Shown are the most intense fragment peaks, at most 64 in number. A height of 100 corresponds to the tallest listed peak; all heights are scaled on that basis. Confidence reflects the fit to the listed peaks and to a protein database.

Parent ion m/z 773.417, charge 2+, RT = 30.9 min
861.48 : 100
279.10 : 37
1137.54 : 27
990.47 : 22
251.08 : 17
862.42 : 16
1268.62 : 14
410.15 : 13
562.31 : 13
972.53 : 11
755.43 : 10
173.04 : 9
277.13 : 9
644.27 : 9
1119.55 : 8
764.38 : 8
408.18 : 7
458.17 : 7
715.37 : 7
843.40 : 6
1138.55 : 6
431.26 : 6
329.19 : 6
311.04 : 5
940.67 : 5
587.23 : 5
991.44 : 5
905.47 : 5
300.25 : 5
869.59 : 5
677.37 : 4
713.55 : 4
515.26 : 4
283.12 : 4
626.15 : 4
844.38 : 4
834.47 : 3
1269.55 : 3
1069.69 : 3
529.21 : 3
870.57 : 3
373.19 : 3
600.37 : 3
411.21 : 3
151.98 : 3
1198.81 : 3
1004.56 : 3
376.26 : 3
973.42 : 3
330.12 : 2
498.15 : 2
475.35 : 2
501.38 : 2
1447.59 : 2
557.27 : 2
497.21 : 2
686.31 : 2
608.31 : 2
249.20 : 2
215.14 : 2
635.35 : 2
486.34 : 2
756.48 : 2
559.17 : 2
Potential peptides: {"EAFEEAGVLVKPTR": "medium", "EFAEEAGVLVKPTR": "very low"}
Two adjacent residues could be the other way round.
Fragment annotation, assuming the first:
173.04 a2+
764.38 prec-H2O++
940.67 y9+
869.59 y8+
677.37 b6+
713.55 y6+
1069.69 y10+
870.57 y8+ isotope
373.19 y3+
600.37 y5+
1198.81 y11+
501.38 y4+

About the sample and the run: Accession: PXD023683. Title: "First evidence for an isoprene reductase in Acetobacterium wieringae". For digestion, trypsin was used. Spectra from Orbitrap Fusion Lumos, fragmentation method HCD. Low-resolution MS/MS; allow 0.5 m/z on fragment masses.